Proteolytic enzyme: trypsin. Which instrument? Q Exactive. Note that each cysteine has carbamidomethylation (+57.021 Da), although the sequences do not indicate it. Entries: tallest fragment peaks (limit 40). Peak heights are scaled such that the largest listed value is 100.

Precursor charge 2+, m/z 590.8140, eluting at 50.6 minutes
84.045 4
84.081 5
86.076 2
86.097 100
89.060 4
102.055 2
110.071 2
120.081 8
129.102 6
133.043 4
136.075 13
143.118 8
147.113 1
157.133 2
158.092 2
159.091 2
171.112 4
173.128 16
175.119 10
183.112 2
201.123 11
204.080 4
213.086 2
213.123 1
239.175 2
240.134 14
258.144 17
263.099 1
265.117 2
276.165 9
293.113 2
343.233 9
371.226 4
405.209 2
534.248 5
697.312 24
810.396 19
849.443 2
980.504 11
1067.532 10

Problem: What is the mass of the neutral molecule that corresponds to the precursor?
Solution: From (m/z − 1.00728) × 2 we get 1179.613 Da.

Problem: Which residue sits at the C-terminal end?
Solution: That is arginine (R).

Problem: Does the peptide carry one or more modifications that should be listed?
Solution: None.

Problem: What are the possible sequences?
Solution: ISGLIYEETR
Chance of being right: 0.99

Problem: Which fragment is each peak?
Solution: imm(E-18) (84.045), imm(L/I) (86.097), imm(E) (102.055), imm(Y) (136.075), internal-GL-28 (143.118), y1-17 (158.092), internal-GL (171.112), a2 (173.128), y1 (175.119), b2-18 (183.112), b2 (201.123), b3-18 (240.134), b3 (258.144), internal-YE-28 (265.117), y2 (276.165), internal-YE (293.113), a4 (343.233), b4 (371.226), y3 (405.209), y4 (534.248), y5 (697.312), y6 (810.396), y8 (980.504), y9 (1067.532)

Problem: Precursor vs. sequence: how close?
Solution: Error in ppm: -0.1 (calculated m/z 590.8141).